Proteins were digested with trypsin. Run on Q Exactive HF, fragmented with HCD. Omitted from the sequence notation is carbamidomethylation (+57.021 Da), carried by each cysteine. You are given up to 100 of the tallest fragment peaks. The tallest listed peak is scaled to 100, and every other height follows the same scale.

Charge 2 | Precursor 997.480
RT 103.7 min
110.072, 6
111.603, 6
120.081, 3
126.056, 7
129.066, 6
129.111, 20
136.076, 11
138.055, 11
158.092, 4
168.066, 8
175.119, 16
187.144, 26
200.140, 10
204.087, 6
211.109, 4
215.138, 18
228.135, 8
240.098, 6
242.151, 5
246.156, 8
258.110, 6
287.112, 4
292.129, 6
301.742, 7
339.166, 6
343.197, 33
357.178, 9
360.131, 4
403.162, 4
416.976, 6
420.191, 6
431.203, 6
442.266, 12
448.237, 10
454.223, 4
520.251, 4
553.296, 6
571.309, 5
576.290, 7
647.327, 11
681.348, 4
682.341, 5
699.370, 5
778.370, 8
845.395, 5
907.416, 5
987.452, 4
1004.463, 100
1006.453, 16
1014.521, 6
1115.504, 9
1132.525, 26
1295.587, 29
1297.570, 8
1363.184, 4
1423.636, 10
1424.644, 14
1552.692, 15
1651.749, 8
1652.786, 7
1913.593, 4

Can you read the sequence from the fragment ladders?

Neutral precursor mass: 1992.945 Da, from m/z 997.480 at charge 2+.

y ladder, starting at 19.018 for water plus a proton, read from the C-terminus:
y1 175.119: +156.101 = R
y3 448.237: +273.118 = a gap that may be C(+57.02) + L/I, or S + W (this step gives no order)
y4 576.290: +128.053 = Q
y5 647.327: +71.037 = A
y6 778.370: +131.043 = M
y7 907.416: +129.046 = E
y8 1004.463: +97.047 = P
y9 1132.525: +128.062 = Q
y10 1295.587: +163.062 = Y
y11 1423.636: +128.049 = Q
y12 1552.692: +129.056 = E
y13 1651.749: +99.057 = V
Remainder from the last y ion to MH+: 342.20 = a gap (residues unknown)

Take a proton (1.007) as the start and read the b series from the N-terminus:
b2 215.138: +214.131 = a gap that may be L/I + T (this step gives no order)
b3 343.197: +128.059 = Q
b4 442.266: +99.069 = V
b5 571.309: +129.043 = E
b6 699.370: +128.061 = Q

Together the steps give {214.131}QVEQYQPEMAQ{273.118}R, with each open stretch written as its mass.

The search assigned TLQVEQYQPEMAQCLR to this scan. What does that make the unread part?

The gap of 214.131 is TL, calculated 214.132.
The gap of 273.118 is C[Carbamidomethyl]L, calculated 273.115.
Its calculated mass is 1992.940 Da, and the precursor gives 1992.945.

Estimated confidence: firm
Fragment ions:
Y immonium	136.08
y1-17	158.09
y1	175.12
a2	187.14
internal QV-28	200.14
b2	215.14
internal QV	228.14
internal EQ-18	240.10
internal LQ	242.15
internal EQ	258.11
internal QY	292.13
internal QVE-18	339.17
b3	343.20
internal QVE	357.18
internal AQC	360.13
internal QYQ	420.19
y3-17	431.20
b4	442.27
y3	448.24
b5-18	553.30
b5	571.31
y4	576.29
y5	647.33
b6-18	681.35
b6-17	682.34
b6	699.37
y6	778.37
b7-17	845.40
y7	907.42
y8-17	987.45
y8	1004.46
y9-17	1115.50
y9	1132.53
y10	1295.59
y11	1423.64
y11 isotope	1424.64
y12	1552.69
y13	1651.75